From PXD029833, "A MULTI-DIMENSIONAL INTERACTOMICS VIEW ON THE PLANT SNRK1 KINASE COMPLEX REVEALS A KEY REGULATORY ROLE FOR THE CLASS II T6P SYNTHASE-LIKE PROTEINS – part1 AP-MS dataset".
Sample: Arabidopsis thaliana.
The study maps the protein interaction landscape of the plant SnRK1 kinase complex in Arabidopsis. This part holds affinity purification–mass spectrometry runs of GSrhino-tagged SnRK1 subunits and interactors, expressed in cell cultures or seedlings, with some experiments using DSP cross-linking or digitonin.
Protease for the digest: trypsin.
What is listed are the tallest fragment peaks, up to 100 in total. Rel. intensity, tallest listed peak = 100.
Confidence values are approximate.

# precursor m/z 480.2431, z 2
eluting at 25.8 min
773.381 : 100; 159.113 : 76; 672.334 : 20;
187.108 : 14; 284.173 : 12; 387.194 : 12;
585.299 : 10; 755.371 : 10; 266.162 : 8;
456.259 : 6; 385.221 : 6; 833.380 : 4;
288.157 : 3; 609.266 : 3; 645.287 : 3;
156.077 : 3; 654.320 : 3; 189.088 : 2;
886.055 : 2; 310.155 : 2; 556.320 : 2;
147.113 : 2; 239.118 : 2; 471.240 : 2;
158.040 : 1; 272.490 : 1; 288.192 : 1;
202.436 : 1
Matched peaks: 147.11 is y1; 284.17 is y2; 385.22 is y3; 456.26 is y4; 585.30 is y5; 672.33 is y6; 773.38 is y7; 387.19 is y7²⁺; 187.11 is b2; 288.16 is b3; 266.16 is y2-H2O; 654.32 is y6-H2O; 755.37 is y7-H2O; 159.11 is a2; 471.24 is precursor-H2O²⁺; 189.09 is TS internal; 310.16 is ATH internal
Match: SVTSEATHK (confidence 0.99)
Modifications: none
Chemical formula: C39H66N12O16
Theoretical neutral mass: 958.4720 Da
Precursor mass error: -0.3 ppm
Matched intensity: 93%
Bonds covered: 7 of 8
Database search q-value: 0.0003
Order not fixed by the main ion series: S1-V2